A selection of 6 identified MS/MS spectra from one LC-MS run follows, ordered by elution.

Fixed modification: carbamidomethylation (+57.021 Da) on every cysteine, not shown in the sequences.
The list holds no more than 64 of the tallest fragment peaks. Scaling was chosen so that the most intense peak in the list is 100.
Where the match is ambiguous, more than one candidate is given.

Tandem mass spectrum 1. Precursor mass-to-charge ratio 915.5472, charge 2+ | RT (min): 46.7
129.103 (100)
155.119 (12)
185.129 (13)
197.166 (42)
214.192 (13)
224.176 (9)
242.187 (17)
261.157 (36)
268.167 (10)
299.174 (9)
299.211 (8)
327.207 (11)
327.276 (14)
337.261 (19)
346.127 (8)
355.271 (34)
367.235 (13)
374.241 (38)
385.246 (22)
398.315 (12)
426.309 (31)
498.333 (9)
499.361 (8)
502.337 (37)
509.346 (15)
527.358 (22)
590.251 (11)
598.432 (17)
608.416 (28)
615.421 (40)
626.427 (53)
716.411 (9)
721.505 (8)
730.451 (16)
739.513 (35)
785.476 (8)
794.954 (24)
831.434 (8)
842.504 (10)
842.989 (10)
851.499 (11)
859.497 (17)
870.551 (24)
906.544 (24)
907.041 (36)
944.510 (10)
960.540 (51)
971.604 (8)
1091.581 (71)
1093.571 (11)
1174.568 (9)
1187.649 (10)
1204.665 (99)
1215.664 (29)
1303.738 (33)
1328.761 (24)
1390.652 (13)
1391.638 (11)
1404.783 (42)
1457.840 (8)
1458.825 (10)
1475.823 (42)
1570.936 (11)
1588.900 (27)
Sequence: KIIATVLMTEDIKLNK
Chance of being right: 0.99
Chemical formula: C82H148N20O24S; Bond coverage: 14 of 15; From protein: Eukaryotic translation initiation factor 4 gamma 1 (EIF4G1, Q04637); Neutral mass: 1829.080 Da
Fragment assignments: y1-18 129.103 | y10 1204.665 | y9 1091.581 | b6 626.427 | y8 960.540 | y13 1475.823 | y12 1404.783 | y5 615.421 | y3 374.241 | y4 502.337 | precursor-17^2+ 907.041 | y2 261.157 | b7 739.513 | b3 355.271 | y11 1303.738 | b4 426.309 | b11 1215.664 | b6-18 608.416 | y14 1588.900 | y14^2+ 794.954 | b12 1328.761 | b8 870.551 | precursor-18^2+ 906.544 | IATV internal 385.246 | b5 527.358 | b3-18 337.261 | b2 242.187 | a6 598.432 | y7 859.497 | y6 730.451 | b5-18 509.346 | a3 327.276 | a2 214.192 | IA internal 185.129 | a4 398.315 | y15^2+ 851.499 | y10-17 1187.649 | y15-17^2+ 842.989 | b2-18 224.176 | b14^2+ 785.476 | b7-18 721.505 | TED internal 346.127 | b9 971.604 | a5 499.361

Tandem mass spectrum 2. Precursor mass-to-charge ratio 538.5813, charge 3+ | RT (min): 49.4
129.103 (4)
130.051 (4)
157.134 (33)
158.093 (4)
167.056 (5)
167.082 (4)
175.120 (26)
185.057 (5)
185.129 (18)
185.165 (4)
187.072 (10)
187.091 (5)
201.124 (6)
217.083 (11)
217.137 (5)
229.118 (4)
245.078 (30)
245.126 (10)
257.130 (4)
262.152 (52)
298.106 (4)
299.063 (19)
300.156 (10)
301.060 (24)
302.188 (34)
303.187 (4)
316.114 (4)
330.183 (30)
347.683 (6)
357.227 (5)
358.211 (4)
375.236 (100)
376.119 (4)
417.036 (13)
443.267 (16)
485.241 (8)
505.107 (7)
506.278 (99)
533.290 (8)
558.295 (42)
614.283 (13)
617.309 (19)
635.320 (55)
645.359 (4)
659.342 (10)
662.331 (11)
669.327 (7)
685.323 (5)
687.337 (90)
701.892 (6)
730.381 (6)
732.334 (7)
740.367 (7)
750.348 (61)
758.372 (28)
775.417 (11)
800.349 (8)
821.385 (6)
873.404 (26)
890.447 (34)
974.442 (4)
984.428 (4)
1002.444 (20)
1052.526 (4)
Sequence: (+42.01)-M(+15.99)FVLDEADEMLSR
Chance of being right: 0.99
Chemical formula: C68H108N16O25S2; Bond coverage: 7 of 12; Neutral mass: 1612.722 Da
Fragment assignments: y3 375.236 | y4 506.278 | y6 750.348 | y5 635.320 | y2 262.152 | y1 175.120 | y5-18 617.309 | y2-17 245.126 | y6-18 732.334 | y7 821.385 | y3-18 357.227 | y1-17 158.093 | DEM internal 376.119 | DEA internal 316.114 | y3-17 358.211 | DEA-18 internal 298.106

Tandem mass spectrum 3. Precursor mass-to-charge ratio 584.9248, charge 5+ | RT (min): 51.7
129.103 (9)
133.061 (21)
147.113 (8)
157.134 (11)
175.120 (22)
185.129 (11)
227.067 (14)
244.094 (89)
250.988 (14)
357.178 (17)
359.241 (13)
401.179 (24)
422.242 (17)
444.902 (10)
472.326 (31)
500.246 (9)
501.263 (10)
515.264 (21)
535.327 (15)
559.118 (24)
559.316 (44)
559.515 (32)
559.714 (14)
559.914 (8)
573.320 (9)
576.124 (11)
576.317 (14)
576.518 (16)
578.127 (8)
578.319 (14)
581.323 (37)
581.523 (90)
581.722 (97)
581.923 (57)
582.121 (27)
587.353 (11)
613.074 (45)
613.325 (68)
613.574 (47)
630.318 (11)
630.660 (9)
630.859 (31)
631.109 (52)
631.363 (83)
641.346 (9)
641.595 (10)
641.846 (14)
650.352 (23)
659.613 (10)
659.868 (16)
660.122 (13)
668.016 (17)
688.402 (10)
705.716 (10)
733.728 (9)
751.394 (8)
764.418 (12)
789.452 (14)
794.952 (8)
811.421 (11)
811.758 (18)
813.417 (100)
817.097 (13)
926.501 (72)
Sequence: ERDVIMREFRSGSSRVLITTDLLAR
Chance of being right: 0.90
Chemical formula: C124H214N40O39S; Bond coverage: 12 of 24; Neutral mass: 2919.588 Da
Fragment assignments: precursor-17^5+ iso1 581.722 | precursor-17^5+ 581.523 | y17^3+ 631.363 | b5 613.325 | precursor-17^5+ iso2 581.923 | y24^5+ iso1 559.316 | precursor-18^5+ 581.323 | y24^5+ iso2 559.515 | y4 472.326 | precursor-17^5+ iso3 582.121 | b3 401.179 | y24^5+ 559.118 | y1 175.120 | b8^2+ 515.264 | y24^5+ iso3 559.714 | y7 789.452 | y3 359.241 | b21^3+ 817.097 | y5 587.353 | b10^3+ 444.902 | y6 688.402 | b4 500.246 | y15^2+ 794.952

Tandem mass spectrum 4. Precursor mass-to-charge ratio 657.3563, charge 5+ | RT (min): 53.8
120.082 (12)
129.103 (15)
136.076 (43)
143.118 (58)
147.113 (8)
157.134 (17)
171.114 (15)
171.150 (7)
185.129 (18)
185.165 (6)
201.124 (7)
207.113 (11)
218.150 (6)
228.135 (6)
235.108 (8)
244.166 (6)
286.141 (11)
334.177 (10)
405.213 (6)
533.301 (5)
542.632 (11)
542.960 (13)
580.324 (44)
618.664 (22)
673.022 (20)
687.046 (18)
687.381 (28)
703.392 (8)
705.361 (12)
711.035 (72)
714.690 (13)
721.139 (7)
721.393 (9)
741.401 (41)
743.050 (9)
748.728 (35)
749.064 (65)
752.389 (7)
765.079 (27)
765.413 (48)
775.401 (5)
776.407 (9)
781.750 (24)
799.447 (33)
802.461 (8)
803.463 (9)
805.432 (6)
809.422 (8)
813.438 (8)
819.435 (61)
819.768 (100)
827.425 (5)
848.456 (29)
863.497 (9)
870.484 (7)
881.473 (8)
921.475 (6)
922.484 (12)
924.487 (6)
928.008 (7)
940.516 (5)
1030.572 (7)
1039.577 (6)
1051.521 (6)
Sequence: GIDVQQVSLVINYDLPTNRENYIHRIGR
Chance of being right: 0.90
Chemical formula: C144H232N44O44; Bond coverage: 12 of 27; Neutral mass: 3281.745 Da
Fragment assignments: y20^3+ iso1 819.768 | y17^3+ 711.035 | y18^3+ iso1 749.064 | y20^3+ 819.435 | a2 143.118 | y14^3+ 580.324 | Imm-Y 136.076 | y18^3+ 748.728 | y21^3+ 848.456 | y19^3+ 781.750 | y15^3+ 618.664 | y16^3+ 673.022 | b2 171.114 | y13^3+ 542.632 | b3 286.141 | b8-18 809.422 | y22^3+ 881.473 | y13^2+ 813.438 | SL internal 201.124 | b10 1039.577 | VQ internal 228.135 | b9 940.516 | b8 827.425

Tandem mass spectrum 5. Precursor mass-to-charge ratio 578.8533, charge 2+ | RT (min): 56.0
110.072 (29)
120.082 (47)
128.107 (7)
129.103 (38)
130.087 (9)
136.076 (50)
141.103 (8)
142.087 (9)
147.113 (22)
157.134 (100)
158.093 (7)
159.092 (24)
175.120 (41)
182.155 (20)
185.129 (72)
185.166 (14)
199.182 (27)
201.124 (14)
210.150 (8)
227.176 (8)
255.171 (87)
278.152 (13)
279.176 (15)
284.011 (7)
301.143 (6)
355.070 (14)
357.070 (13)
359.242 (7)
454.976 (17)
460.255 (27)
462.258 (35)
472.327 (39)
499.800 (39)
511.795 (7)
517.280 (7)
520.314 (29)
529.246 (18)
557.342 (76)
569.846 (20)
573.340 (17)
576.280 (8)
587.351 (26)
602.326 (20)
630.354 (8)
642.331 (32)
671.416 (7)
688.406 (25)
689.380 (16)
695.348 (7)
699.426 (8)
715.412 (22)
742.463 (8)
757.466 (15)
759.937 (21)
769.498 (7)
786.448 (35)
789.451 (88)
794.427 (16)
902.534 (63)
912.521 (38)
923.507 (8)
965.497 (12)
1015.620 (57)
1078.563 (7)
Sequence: (+42.01)-VLITTDLLAR
Chance of being right: 0.99
Chemical formula: C52H93N13O16; Bond coverage: 8 of 9; Neutral mass: 1155.692 Da
Fragment assignments: y7 789.451 | b2 255.171 | y8 902.534 | y9 1015.620 | y1 175.120 | y9-17^2+ 499.800 | y4 472.327 | y5 587.351 | y6 688.406 | precursor-18^2+ 569.846 | b1 142.087 | a2 227.176 | y3 359.242 | y1-17 158.093

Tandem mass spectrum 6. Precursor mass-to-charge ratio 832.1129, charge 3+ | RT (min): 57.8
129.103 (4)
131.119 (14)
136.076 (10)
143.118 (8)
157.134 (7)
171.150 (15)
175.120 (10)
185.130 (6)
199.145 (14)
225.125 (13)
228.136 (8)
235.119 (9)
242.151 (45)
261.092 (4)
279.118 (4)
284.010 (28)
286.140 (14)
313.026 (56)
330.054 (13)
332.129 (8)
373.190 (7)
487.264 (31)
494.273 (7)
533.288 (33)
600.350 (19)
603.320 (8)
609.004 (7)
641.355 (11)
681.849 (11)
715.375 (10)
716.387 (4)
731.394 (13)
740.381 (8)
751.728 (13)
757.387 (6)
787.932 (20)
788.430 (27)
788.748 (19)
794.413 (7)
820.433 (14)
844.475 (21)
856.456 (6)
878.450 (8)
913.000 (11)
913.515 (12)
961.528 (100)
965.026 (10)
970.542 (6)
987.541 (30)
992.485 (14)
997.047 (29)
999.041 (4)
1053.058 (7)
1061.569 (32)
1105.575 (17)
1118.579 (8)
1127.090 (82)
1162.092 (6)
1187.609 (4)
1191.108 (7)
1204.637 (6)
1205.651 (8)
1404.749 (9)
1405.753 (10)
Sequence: LQMEAPHIIVGTPGRVFDMLNR
Chance of being right: 0.99
Chemical formula: C110H180N32O30S2; Bond coverage: 13 of 21; From protein: Eukaryotic initiation factor 4A-I (EIF4A1, P60842); Neutral mass: 2493.317 Da
Fragment assignments: y17^2+ 961.528 | y20^2+ 1127.090 | b2 242.151 | y4 533.288 | y19^2+ 1061.569 | y18^2+ 997.047 | y14^2+ iso1 788.430 | y15^2+ 844.475 | y14^2+ 787.932 | y13^2+ 731.394 | y20^3+ 751.728 | b2-17 225.125 | y16^2+ 913.000 | y12^2+ 681.849 | y1 175.120 | PH internal 235.119 | LN internal 228.136 | MEA internal 332.129 | y20-17^2+ 1118.579 | b3 373.190 | y21^2+ 1191.108 | y19-17^2+ 1053.058 | y21^3+ 794.413 | y10 1204.637 | y10-17 1187.609 | ME internal 261.092

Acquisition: Source organism: Homo sapiens. Proteolysis: trypsin. Fragmentation was carried out by HCD.